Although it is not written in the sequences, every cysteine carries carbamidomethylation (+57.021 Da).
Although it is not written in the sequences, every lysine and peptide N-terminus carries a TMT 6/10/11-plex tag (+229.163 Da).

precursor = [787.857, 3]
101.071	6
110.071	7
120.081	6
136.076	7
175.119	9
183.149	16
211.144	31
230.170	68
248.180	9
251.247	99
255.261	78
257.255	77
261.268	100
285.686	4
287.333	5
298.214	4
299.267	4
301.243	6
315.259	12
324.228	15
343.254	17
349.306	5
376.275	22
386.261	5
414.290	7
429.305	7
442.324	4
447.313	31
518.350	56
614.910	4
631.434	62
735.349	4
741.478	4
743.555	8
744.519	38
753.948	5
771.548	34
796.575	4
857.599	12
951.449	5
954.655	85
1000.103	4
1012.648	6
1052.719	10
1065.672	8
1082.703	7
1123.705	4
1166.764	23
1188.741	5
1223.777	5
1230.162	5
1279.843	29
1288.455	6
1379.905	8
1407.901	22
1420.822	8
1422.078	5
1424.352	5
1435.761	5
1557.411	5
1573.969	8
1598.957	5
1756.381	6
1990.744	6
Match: LAKPLANLQPLILAAK - 0.99
Explained intensity: 54%; Backbone bonds with an ion: 13 of 15; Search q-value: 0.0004; Source protein: non-specific serine/threonine protein kinase (MGAL_10B034159, A0A8B6E2E6); Neutral mass: 2360.549 Da
Fragment ions: y1 = 376.275; y2 = 447.313; y3 = 518.350; y4 = 631.434; y5 = 744.519; y6 = 857.599; y6²⁺ = 429.305; y7 = 954.655; y8 = 1082.703; b1 = 343.254; b2 = 414.290; b3 = 771.548; b6 = 1052.719; b7 = 1166.764; b8 = 1279.843; b9 = 1407.901; y13-NH3 = 1573.969; a1 = 315.259; a3 = 743.555; a9 = 1379.905; internal PL-CO = 183.149; internal PL = 211.144; internal ILA = 298.214; internal PLI = 324.228; Imm-Q = 101.071; tag ion = 230.170

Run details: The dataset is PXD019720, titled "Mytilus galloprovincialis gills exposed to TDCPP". The specimen is from Mytilus galloprovincialis. Sample conditions: run type: fraction series; material: gills; mixed conditions: control, solvent control (acetone) and TDCPP 10 µg/L at 7 and 28 days; extract: high pH reversed-phase peptide fraction; fraction: fraction 8. For digestion, trypsin was used. MS instrument: LTQ Orbitrap Elite.